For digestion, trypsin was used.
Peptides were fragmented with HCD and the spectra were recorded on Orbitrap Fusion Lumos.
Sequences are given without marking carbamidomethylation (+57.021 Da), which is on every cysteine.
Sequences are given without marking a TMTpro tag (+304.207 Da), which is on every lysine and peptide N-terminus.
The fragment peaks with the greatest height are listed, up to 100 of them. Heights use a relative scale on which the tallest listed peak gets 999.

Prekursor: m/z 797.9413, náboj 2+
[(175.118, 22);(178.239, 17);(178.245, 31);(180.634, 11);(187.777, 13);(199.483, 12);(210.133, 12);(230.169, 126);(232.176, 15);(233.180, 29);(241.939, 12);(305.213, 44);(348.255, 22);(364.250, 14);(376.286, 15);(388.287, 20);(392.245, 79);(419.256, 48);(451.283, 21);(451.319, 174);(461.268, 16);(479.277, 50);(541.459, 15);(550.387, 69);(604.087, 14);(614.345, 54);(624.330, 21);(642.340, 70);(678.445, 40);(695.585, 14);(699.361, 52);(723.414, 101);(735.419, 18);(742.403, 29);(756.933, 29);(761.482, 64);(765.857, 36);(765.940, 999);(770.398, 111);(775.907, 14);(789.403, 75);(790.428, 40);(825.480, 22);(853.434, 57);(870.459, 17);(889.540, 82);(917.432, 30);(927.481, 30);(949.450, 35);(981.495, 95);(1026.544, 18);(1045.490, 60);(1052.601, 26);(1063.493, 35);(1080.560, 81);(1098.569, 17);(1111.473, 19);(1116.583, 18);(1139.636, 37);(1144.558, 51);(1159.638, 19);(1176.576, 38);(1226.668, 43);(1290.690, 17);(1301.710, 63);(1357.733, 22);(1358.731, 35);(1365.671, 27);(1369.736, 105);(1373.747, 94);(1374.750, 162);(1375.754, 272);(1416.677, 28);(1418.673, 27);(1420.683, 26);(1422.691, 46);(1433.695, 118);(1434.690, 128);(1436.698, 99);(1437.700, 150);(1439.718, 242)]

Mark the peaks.
m/z 451.319: y1 +K
m/z 550.387: y2 +V
m/z 678.445: y3 +Q
m/z 825.480: y4 +M[Oxidation]
m/z 392.245: b1 +S
m/z 479.277: b2 +S
m/z 642.340: b3 +Y
m/z 699.361: b4 +G
m/z 770.398: b5 +A
m/z 917.432: b6 +M[Oxidation]
m/z 1045.490: b7 +Q
m/z 1144.558: b8 +V
m/z 761.482: y4-CH4SO
m/z 889.540: y6-CH4SO
m/z 1052.601: y7-CH4SO
m/z 1139.636: y8-CH4SO
m/z 461.268: b2-H2O
m/z 624.330: b3-H2O
m/z 853.434: b6-CH4SO
m/z 981.495: b7-CH4SO
m/z 1080.560: b8-CH4SO
m/z 364.250: a1
m/z 451.283: a2
m/z 614.345: a3
m/z 742.403: a5
m/z 765.940: p-CH4SO²⁺
m/z 305.213: whole tag

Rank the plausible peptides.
{"SSYGAM[Oxidation]QVK": "99%"}

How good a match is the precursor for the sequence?
We calculate m/z 797.9414, so the error is -0.1 ppm.